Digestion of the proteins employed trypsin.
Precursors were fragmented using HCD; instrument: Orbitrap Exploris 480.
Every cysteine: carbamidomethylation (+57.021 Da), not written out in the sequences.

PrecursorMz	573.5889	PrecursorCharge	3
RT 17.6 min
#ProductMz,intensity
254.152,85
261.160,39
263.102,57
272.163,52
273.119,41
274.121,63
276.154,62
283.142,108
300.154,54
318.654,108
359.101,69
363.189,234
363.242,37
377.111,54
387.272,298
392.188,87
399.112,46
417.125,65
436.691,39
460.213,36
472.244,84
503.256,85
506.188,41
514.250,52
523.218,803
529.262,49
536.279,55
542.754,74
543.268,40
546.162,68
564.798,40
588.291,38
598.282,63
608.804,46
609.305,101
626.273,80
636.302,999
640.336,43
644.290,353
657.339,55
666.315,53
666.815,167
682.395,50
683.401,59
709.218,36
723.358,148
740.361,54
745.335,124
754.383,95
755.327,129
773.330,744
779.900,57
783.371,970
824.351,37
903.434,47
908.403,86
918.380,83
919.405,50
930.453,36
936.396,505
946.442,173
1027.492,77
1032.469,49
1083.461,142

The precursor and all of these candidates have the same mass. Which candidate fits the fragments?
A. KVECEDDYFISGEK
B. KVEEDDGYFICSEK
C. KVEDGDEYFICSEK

C, namely KVEDGDEYFICSEK. b and y ions matched in the spectrum: 1 for A, 11 for B and 14 for C.

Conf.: high
Annotation:
m/z 276.154: y2
m/z 363.189: y3
m/z 523.218: y4
m/z 636.302: y5
m/z 318.654: y5^2+
m/z 783.371: y6
m/z 392.188: y6^2+
m/z 946.442: y7
m/z 472.244: b4
m/z 529.262: b5
m/z 644.290: b6
m/z 773.330: b7
m/z 936.396: b8
m/z 1083.461: b9
m/z 506.188: y4-NH3
m/z 626.273: b6-H2O
m/z 755.327: b7-H2O
m/z 918.380: b8-H2O
m/z 745.335: a7
m/z 908.403: a8
m/z 261.160: internal-FI
m/z 274.121: internal-IC
m/z 359.101: internal-CSE-H2O
m/z 377.111: internal-CSE
m/z 417.125: internal-EDGD